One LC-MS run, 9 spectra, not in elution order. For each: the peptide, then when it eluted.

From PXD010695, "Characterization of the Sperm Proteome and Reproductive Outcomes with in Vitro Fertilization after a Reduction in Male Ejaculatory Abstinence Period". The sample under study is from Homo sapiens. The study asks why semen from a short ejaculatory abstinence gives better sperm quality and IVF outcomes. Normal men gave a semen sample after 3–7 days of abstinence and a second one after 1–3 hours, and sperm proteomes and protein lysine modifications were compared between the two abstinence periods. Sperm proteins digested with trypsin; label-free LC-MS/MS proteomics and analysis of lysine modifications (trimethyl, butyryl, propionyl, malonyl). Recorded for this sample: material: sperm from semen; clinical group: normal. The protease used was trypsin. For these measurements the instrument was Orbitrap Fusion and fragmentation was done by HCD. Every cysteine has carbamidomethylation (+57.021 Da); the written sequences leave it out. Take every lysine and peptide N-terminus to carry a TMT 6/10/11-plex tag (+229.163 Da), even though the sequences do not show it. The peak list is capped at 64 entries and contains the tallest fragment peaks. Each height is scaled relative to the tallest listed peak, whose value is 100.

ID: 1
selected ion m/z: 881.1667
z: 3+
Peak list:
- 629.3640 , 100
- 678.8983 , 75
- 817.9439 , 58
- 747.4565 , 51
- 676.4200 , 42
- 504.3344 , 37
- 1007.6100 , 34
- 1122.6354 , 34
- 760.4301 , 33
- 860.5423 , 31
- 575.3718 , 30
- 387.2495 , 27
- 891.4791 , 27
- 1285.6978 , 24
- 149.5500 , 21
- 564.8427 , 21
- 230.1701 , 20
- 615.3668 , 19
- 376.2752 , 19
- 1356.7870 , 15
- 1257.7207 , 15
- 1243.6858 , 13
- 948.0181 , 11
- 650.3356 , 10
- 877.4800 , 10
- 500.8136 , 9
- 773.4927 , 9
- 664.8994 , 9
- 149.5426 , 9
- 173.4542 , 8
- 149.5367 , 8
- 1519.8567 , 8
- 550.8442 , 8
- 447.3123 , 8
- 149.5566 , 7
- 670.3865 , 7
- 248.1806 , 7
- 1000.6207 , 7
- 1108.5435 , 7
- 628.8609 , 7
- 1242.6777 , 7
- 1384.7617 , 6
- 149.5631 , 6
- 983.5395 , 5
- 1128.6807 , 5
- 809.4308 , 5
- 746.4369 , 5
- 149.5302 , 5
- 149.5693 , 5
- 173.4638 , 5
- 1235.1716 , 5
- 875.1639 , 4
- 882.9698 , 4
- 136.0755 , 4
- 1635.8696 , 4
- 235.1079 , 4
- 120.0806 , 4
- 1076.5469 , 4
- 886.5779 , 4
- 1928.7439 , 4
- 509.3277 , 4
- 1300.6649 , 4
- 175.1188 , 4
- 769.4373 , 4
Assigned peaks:
376.2752 y1
447.3123 y2
504.3344 y3
575.3718 y4
676.4200 y5
747.4565 y6
860.5423 y7
1007.6100 y8
1122.6354 y9
1285.6978 y10
1384.7617 y11
773.4927 b3
387.2495 b3²⁺
886.5779 b4
1000.6207 b5
500.8136 b5²⁺
1128.6807 b6
564.8427 b6²⁺
1257.7207 b7
629.3640 b7²⁺
1356.7870 b8
678.8983 b8²⁺
1519.8567 b9
760.4301 b9²⁺
817.9439 b10²⁺
891.4791 b11²⁺
948.0181 b12²⁺
983.5395 b13²⁺
670.3865 b8-NH3²⁺
809.4308 b10-NH3²⁺
882.9698 b11-NH3²⁺
875.1639 p-H2O³⁺
120.0806 imm(F)
136.0755 imm(Y)
230.1701 intact tag
ID: AKDINQEVYN(+0.98)FLATAGAK
Probability: 99%
Recorded at 27.5 min

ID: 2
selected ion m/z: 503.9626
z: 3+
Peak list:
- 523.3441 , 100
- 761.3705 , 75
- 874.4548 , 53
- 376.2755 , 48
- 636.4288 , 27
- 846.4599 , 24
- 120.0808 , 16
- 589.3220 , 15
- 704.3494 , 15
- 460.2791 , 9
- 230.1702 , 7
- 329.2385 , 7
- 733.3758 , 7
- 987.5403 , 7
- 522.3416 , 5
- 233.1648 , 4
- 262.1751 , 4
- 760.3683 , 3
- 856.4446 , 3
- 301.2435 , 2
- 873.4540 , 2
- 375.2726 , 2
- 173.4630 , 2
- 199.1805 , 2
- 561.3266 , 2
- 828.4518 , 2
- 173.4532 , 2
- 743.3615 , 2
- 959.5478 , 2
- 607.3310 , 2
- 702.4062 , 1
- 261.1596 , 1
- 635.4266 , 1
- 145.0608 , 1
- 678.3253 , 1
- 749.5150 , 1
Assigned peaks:
376.2755 y1
523.3441 y2
262.1751 y2²⁺
636.4288 y3
749.5150 y4
329.2385 b1
460.2791 b2
589.3220 b3
704.3494 b4
761.3705 b5
874.4548 b6
987.5403 b7
743.3615 b5-H2O
856.4446 b6-H2O
301.2435 a1
561.3266 a3
733.3758 a5
846.4599 a6
959.5478 a7
233.1648 internal LF-CO
261.1596 internal LF
120.0808 imm(F)
230.1702 intact tag
ID: VMEN(+0.98)GLLFK
Probability: 99%
Recorded at 31.2 min

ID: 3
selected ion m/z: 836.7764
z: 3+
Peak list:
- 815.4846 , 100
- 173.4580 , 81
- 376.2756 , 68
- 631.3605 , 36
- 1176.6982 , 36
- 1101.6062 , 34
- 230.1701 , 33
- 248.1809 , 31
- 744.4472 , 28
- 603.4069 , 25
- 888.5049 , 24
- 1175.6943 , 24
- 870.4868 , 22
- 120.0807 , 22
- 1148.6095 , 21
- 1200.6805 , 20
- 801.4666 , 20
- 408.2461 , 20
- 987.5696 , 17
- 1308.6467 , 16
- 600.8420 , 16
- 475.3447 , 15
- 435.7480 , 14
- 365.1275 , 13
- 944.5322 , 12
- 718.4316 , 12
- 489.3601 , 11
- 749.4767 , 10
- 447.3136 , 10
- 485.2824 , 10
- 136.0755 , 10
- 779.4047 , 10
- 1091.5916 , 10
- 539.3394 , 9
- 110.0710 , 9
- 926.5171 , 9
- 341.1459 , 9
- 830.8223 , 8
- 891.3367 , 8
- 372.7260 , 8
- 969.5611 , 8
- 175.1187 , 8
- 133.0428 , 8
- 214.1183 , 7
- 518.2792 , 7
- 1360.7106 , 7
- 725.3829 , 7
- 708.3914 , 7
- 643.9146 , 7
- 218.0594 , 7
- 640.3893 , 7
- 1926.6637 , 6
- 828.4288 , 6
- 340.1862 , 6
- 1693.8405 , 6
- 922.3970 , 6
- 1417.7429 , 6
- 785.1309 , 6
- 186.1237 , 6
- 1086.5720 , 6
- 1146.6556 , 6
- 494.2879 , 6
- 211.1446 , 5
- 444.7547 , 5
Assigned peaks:
376.2756 y1
475.3447 y2
603.4069 y3
718.4316 y4
815.4846 y5
408.2461 y5²⁺
944.5322 y6
1091.5916 y7
1148.6095 y8
1308.6467 y9
518.2792 b3
631.3605 b4
744.4472 b5
801.4666 b6
888.5049 b7
987.5696 b8
1101.6062 b9
1200.6805 b10
1360.7106 b11
1417.7429 b12
1693.8405 b14
926.5171 y6-H2O
870.4868 b7-H2O
969.5611 b8-H2O
186.1237 internal VN-CO
214.1183 internal VN
218.0594 internal CG
341.1459 internal PDQ
365.1275 internal CGF
120.0807 imm(F)
133.0428 imm(C(cam))
230.1701 intact tag
ID: SSNILGSVNVCGFEPDQVK
Probability: 99%
Recorded at 30.4 min

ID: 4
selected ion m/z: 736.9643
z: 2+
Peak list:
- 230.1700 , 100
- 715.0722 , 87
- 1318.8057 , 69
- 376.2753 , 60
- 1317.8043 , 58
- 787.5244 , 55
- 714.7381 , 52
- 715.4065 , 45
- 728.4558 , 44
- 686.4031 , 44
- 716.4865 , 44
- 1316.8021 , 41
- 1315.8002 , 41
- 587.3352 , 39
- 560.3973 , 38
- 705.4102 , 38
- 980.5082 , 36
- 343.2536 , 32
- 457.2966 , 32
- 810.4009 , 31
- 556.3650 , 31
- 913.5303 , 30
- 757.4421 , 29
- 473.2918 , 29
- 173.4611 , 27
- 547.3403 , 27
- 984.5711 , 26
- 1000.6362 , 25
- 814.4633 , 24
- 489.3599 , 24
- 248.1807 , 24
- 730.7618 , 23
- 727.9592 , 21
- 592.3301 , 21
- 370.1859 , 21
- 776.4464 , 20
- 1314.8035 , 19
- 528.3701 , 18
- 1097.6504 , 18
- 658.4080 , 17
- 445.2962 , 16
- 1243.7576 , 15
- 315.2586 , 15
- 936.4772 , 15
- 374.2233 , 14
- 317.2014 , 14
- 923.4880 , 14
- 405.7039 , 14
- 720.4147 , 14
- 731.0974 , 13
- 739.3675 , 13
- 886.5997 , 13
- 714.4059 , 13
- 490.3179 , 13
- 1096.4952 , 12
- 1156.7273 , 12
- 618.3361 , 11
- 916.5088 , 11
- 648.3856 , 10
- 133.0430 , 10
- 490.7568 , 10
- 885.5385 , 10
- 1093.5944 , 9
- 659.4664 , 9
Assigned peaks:
376.2753 y1
489.3599 y2
560.3973 y3
659.4664 y4
716.4865 y5
787.5244 y6
886.5997 y7
1000.6362 y8
1156.7273 y10
317.2014 b1
374.2233 b2
473.2918 b3
587.3352 b4
686.4031 b5
757.4421 b6
814.4633 b7
913.5303 b8
984.5711 b9
1097.6504 b10
445.2962 a3
658.4080 a5
885.5385 a8
727.9592 p-H2O²⁺
728.4558 p-NH3²⁺
230.1700 intact tag
ID: SGVNVAGVALK
Probability: 99%
Recorded at 23.9 min

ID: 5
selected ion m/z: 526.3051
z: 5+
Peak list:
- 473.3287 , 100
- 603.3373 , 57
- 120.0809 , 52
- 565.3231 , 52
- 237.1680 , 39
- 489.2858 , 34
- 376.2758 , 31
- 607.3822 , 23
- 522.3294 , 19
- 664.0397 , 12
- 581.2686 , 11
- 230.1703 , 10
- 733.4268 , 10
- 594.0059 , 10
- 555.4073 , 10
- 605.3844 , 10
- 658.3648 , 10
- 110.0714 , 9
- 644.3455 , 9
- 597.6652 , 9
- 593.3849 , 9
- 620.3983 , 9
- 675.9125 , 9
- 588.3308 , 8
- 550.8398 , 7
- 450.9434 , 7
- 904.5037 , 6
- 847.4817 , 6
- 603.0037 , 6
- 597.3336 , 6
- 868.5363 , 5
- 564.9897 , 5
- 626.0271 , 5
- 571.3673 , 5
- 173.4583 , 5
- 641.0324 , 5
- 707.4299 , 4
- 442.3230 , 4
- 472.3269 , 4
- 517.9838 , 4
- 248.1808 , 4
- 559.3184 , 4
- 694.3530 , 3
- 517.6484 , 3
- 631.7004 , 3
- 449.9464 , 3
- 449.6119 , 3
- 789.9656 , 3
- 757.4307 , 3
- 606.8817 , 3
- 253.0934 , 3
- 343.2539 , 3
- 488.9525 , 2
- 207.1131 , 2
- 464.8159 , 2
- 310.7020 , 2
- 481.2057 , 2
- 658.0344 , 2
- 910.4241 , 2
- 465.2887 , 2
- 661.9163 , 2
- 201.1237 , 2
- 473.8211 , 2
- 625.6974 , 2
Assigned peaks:
376.2758 y1
473.3287 y2
237.1680 y2²⁺
620.3983 y3
310.7020 y3²⁺
707.4299 y4
343.2539 b1
571.3673 b3
464.8159 b4²⁺
522.3294 b5²⁺
550.8398 b6²⁺
607.3822 b7²⁺
675.9125 b8²⁺
450.9434 b8³⁺
733.4268 b9²⁺
489.2858 b9³⁺
789.9656 b10²⁺
847.4817 b11²⁺
565.3231 b11³⁺
904.5037 b12²⁺
603.3373 b12³⁺
641.0324 b13³⁺
201.1237 internal IS
253.0934 internal HD
481.2057 internal HDLD
110.0714 imm(H)
120.0809 imm(F)
230.1703 intact tag
ID: IIDKN(+0.98)GIHDLDNISFPK
Probability: 99%
Recorded at 28.9 min

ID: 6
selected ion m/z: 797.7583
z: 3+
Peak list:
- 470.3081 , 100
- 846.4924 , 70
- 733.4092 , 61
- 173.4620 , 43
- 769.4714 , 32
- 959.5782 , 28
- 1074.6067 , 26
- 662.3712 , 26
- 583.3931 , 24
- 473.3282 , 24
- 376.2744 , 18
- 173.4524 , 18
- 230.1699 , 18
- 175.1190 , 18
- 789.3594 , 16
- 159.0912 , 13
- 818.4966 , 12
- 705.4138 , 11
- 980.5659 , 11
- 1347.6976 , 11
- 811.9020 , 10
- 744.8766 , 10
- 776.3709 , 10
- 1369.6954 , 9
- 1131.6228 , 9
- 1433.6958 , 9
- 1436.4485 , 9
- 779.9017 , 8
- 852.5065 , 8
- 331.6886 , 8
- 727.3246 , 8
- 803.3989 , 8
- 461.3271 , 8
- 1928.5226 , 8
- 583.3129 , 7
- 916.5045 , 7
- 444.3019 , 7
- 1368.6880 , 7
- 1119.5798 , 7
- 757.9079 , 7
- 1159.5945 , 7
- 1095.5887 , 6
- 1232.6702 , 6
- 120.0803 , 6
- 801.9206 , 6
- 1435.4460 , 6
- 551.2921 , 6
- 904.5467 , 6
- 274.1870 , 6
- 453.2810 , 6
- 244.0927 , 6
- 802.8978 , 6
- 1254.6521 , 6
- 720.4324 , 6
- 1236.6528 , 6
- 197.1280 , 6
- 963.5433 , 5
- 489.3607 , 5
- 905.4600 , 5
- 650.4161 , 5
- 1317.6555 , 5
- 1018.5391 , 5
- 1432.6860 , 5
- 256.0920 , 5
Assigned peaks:
175.1190 y1
274.1870 y2
470.3081 y4
583.3931 y5
769.4714 y6
916.5045 y7
1159.5945 y9
1317.6555 y11
1432.6860 y12
444.3019 b2
662.3712 b3
733.4092 b4
846.4924 b5
959.5782 b6
1074.6067 b7
1131.6228 b8
1232.6702 b9
1347.6976 b10
453.2810 y4-NH3
852.5065 y7-CH4SO
980.5659 y8-CH4SO
1095.5887 y9-CH4SO
1368.6880 y12-CH4SO
705.4138 a4
818.4966 a5
197.1280 internal PV
244.0927 internal DQ
159.0912 imm(W)
230.1699 intact tag
1369.6954 y12-CH4SO M+1
1433.6958 y12 M+1
ID: TLW(+31.99)AILDGTDQM(+15.99)WLPVVR
Probability: 90%
Recorded at 36.4 min

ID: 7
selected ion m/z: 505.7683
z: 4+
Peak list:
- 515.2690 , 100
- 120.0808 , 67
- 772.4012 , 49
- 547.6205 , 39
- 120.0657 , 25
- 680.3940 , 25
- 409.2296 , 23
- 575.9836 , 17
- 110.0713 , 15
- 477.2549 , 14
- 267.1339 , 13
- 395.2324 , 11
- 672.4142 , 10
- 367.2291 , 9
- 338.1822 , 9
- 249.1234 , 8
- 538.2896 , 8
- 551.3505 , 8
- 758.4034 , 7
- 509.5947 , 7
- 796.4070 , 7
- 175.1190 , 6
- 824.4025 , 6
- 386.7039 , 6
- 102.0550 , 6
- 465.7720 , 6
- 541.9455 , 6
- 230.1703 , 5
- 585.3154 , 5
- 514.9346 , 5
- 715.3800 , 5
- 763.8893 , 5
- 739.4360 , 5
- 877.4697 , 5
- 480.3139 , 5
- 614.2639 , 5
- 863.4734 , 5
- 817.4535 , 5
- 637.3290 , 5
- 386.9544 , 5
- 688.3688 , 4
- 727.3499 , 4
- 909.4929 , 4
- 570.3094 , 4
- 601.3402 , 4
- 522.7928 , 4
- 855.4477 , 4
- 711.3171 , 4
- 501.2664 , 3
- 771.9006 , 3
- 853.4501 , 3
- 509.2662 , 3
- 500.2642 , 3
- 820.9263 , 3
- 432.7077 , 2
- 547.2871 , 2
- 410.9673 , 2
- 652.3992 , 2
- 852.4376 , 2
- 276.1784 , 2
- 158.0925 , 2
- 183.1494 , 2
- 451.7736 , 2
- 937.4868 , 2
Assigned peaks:
120.0657 y1
267.1339 y2
367.2291 b1
480.3139 b2
551.3505 b3
276.1784 b3²⁺
680.3940 b4
817.4535 b5
409.2296 b5²⁺
465.7720 b6²⁺
522.7928 b7²⁺
637.3290 b9²⁺
715.3800 b10²⁺
477.2549 b10³⁺
772.4012 b11²⁺
515.2690 b11³⁺
820.9263 b12²⁺
547.6205 b12³⁺
877.4697 b13²⁺
585.3154 b13³⁺
102.0550 y1-H2O
249.1234 y2-H2O
763.8893 b11-NH3²⁺
652.3992 a4
501.2664 p-H2O⁴⁺
110.0713 imm(H)
120.0808 imm(F)
230.1703 intact tag
ID: HLAQ(+0.98)HLNNDRNPLFT
Probability: 99%
Recorded at 19.8 min

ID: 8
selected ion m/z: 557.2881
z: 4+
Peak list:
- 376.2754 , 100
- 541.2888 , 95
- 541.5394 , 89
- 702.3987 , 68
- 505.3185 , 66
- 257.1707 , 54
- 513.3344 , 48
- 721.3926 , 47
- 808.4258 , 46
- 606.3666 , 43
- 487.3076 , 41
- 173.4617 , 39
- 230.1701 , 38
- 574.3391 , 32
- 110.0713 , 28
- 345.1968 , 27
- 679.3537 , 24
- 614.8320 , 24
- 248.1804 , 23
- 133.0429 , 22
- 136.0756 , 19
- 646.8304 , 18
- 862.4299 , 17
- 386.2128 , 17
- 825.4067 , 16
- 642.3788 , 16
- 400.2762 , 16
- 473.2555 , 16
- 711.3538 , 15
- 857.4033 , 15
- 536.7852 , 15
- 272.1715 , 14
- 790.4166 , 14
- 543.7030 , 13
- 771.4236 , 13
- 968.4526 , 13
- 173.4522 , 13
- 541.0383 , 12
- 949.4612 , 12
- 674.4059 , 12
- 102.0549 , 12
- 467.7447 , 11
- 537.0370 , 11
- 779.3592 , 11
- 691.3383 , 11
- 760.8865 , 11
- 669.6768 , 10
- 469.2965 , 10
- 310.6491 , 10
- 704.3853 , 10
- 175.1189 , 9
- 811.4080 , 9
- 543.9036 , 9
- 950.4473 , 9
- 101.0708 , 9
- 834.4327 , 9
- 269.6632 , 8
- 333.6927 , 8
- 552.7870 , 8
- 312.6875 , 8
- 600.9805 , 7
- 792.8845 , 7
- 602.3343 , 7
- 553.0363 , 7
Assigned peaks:
376.2754 y1
513.3344 y2
257.1707 y2²⁺
642.3788 y3
467.7447 y5²⁺
345.1968 b1
473.2555 b2
646.8304 b7²⁺
711.3538 b8²⁺
792.8845 b9²⁺
857.4033 b10²⁺
312.6875 y3-H2O²⁺
541.2888 p-CH4SO⁴⁺
552.7870 p-H2O⁴⁺
553.0363 p-NH3⁴⁺
602.3343 internal EKD
101.0708 imm(Q)
102.0549 imm(E)
110.0713 imm(H)
136.0756 imm(Y)
230.1701 intact tag
541.5394 p-CH4SO⁴⁺ M+1
ID: N(+0.98)QM(+15.99)AEKDEYEHK
Probability: 99%
Recorded at 15.0 min

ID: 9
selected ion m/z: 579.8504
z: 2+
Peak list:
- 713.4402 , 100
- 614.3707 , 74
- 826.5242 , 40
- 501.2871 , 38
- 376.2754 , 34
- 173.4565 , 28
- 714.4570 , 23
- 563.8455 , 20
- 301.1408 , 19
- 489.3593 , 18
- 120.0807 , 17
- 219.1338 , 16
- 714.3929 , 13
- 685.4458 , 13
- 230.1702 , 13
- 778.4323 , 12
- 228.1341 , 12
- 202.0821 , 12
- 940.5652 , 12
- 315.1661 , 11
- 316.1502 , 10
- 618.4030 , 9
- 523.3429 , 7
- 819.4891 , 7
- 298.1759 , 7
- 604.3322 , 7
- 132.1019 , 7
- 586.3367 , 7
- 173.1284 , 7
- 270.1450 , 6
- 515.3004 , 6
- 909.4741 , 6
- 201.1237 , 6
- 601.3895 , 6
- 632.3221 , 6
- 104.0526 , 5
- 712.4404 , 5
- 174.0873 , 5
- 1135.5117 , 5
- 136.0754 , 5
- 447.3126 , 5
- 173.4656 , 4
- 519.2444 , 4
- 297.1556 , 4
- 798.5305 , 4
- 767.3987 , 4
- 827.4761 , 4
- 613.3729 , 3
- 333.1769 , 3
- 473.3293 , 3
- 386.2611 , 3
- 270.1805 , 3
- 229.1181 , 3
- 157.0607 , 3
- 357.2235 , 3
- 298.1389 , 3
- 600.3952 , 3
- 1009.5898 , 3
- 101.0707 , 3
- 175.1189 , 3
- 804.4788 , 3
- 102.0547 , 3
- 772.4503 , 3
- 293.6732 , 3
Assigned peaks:
132.1019 y1
219.1338 y2
333.1769 y3
386.2611 b2
501.2871 b3
614.3707 b4
713.4402 b5
826.5242 b6
940.5652 b7
201.1237 y2-H2O
315.1661 y3-H2O
316.1502 y3-NH3
1009.5898 b8-H2O
685.4458 a5
798.5305 a6
174.0873 internal NS-CO
202.0821 internal NS
228.1341 internal LN
229.1181 internal DL
230.1702 intact tag
ID: GVDLVLNSL
Probability: 99%
Recorded at 35.0 min